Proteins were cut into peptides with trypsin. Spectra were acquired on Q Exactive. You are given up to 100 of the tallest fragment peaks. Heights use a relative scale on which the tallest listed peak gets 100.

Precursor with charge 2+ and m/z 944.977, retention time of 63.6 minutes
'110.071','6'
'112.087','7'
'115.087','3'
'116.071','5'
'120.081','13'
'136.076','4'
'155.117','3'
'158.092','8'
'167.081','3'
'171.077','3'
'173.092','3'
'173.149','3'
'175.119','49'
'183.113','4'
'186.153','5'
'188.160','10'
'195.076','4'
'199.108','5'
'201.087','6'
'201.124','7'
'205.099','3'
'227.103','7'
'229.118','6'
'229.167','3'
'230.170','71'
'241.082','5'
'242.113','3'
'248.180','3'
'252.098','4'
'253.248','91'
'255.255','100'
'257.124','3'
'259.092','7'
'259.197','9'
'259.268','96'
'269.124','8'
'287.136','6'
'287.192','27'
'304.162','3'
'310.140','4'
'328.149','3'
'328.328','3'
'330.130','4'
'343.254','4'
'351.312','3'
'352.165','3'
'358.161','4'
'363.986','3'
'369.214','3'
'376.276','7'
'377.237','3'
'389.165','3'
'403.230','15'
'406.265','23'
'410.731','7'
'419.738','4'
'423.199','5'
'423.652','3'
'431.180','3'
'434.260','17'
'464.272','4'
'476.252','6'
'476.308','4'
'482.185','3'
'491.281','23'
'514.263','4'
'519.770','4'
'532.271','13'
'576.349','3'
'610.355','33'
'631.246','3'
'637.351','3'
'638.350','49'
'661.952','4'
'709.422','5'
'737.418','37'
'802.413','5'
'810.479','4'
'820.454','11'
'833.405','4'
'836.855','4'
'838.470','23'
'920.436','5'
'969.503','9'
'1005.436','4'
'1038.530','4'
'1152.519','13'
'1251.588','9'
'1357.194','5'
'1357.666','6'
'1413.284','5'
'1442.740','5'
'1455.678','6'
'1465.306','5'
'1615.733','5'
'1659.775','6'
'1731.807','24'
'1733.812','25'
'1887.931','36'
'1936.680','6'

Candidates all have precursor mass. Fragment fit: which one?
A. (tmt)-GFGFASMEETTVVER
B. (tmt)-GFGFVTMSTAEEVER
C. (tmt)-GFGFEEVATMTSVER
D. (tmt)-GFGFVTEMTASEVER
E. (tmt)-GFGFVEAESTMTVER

Option B.

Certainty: 90%
Fragment ions:
112.087 R-NH3 immonium
120.081 F immonium
158.092 y1-NH3
175.119 y1
230.170 cleaved tag
259.197 a1
287.136 y2-NH3
287.192 b1
304.162 y2
330.130 int(AEE)
352.165 int(FGF)
358.161 int(EEV)
389.165 int(STAE)
403.230 y3
406.265 a2
431.180 int(TAEE)
434.260 b2
491.281 b3
514.263 y4-H2O
532.271 y4
610.355 a4
638.350 b4
709.422 a5
737.418 b5
820.454 b6-H2O
833.405 y7
838.470 b6
920.436 y8
969.503 b7
1038.530 b8-H2O
1152.519 y10
1251.588 y11
1357.666 b11
1455.678 y13